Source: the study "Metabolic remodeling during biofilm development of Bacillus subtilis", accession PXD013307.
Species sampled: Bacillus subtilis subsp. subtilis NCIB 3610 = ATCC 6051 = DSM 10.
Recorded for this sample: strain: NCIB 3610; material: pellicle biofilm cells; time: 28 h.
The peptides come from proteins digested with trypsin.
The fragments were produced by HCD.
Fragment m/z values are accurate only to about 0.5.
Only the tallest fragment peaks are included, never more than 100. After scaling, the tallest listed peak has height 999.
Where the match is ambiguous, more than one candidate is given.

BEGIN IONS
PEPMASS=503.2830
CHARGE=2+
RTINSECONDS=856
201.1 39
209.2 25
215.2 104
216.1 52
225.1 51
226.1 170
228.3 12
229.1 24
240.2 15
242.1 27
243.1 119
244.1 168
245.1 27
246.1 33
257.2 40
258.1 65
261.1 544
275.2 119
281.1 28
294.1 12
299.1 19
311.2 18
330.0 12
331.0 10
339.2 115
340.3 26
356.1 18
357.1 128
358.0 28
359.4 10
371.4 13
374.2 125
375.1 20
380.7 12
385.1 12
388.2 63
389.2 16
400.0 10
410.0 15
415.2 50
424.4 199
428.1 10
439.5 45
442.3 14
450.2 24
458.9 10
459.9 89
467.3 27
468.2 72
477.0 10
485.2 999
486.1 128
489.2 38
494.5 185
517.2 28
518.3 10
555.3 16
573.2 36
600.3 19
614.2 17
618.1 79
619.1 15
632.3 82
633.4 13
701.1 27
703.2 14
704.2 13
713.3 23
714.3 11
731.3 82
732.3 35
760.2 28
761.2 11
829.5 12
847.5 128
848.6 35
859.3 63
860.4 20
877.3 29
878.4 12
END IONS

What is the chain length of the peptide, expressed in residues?
Number of residues: 9.

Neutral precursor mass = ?
1004.551 Da, calculated as (m/z − 1.00728) × 2.

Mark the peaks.
246.1,b3
257.2,y2-H2O
258.1,y2-NH3
275.2,y2
357.1,b4-NH3
358.0,b4-NH3 13C
374.2,b4
375.1,b4 13C
388.2,y3
389.2,y3 13C
424.4,y7 2+
459.9,y8 2+
489.2,b5
494.5,p-H2O 2+
517.2,y4
518.3,y4 13C
618.1,b6
619.1,b6 13C
632.3,y5
633.4,y5 13C
713.3,b7-H2O
731.3,b7
732.3,b7 13C
847.5,y7
848.6,y7 13C
859.3,b8
860.4,b8 13C

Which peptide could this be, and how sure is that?
1. SASKDEIKK (very strong, 99%)

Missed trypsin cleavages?
2 skipped, after K4 and K8.

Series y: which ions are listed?
y2, y3, y4, y5, y7 and y8.